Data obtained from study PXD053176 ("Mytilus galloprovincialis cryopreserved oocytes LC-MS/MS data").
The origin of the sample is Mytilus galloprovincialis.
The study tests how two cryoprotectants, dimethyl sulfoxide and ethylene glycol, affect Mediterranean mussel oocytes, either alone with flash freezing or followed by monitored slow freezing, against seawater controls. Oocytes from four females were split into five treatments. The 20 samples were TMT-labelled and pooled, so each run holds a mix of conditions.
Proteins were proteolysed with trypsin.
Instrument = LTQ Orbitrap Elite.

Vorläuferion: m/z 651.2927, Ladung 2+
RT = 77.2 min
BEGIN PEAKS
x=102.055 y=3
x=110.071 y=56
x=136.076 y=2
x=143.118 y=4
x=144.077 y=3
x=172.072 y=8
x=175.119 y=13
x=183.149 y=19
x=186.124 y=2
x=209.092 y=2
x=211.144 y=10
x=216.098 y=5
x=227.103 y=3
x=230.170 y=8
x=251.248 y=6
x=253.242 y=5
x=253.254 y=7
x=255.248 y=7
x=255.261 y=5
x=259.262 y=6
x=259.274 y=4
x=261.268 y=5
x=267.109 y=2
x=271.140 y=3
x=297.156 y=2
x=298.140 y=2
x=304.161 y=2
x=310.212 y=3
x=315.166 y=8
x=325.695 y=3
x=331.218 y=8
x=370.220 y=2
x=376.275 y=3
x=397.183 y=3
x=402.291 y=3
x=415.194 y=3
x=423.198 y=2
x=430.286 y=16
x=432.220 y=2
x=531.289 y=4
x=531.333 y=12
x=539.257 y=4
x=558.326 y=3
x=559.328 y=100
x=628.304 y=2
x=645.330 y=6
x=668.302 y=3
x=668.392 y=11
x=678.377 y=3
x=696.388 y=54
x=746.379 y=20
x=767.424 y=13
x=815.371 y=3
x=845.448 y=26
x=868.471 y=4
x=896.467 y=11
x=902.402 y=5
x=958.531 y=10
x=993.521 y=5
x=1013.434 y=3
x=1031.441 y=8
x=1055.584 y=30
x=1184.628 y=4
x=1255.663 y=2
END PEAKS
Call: NGVESFEYSGGR 0.90
Precursor mass error: +1.9 ppm
Matched intensity: 9%
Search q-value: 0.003
Protein: Protein disulfide isomerase family A, member 5 (MGAL_10B034982, A0A8B6H751)
Protein positions: 269-280
Organism: Mytilus galloprovincialis
Observed mass: 1300.571 Da
Residues whose order the peaks leave open: N1-G2, Y8-G11
Assignments: 102.055 [imm E] | 136.076 [imm Y] | 144.077 [a2] | 172.072 [b2] | 175.119 [y1] | 271.140 [b3] | 539.257 [y5] | 668.302 [y6] | 815.371 [y7] | 902.402 [y8] | 1031.441 [y9]